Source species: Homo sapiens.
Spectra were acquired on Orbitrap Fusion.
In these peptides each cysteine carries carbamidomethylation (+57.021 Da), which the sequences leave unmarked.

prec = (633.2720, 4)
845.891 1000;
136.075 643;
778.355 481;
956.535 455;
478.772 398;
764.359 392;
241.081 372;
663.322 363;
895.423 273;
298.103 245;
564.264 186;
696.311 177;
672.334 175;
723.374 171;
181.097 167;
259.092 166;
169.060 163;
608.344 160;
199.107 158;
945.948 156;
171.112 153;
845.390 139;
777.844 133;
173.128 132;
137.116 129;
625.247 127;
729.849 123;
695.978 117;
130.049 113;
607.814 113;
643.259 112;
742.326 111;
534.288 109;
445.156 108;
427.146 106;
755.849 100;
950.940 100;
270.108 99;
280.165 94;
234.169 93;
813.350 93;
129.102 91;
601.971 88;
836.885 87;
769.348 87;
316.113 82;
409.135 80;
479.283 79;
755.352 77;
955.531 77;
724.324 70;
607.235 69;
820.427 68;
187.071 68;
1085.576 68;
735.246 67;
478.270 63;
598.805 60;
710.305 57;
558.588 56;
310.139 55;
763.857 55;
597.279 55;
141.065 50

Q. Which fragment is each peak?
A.
845.891 y14-H3PO4²⁺
136.075 Y immonium
956.535 y8
478.772 y8²⁺
764.359 y13-H3PO4²⁺
241.081 internal EE-H2O
895.423 y15-H3PO4²⁺
298.103 b3-H2O
696.311 y17³⁺+i
672.334 y11²⁺
723.374 y6
181.097 internal PT-H2O
259.092 internal EE
169.060 b2-H2O
608.344 y5
199.107 internal PT
945.948 y16-H3PO4²⁺
171.112 internal PT-CO
137.116 y1-H2O
625.247 b6-H2O
729.849 y12²⁺
695.978 y17³⁺
607.814 y10²⁺
643.259 b6
742.326 b7
534.288 y9-H2O²⁺
445.156 b4
427.146 b4-H2O
234.169 internal PK(+8.01)
813.350 y13²⁺
316.113 b3
187.071 b2
1085.576 y9
598.805 y10-H2O²⁺

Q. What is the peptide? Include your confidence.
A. EGEEPTVYS(+79.97)DEEEPK(+8.01)DESAR(+10.01)K(+8.01), probability 99%

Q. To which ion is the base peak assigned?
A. m/z 845.891 is due to y14-H3PO4²⁺, that is, the last 14 residues (YSDEEEPKDESARK), charge 2+ after loss of phosphoric acid.

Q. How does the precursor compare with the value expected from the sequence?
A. Theoretical m/z = 633.2733, thus error = -2.1 ppm.

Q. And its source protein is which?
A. Membrane-associated progesterone receptor component 1 (PGRMC1, O00264), residues 173 to 193.

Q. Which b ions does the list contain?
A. b2, b3, b4, b6 and b7.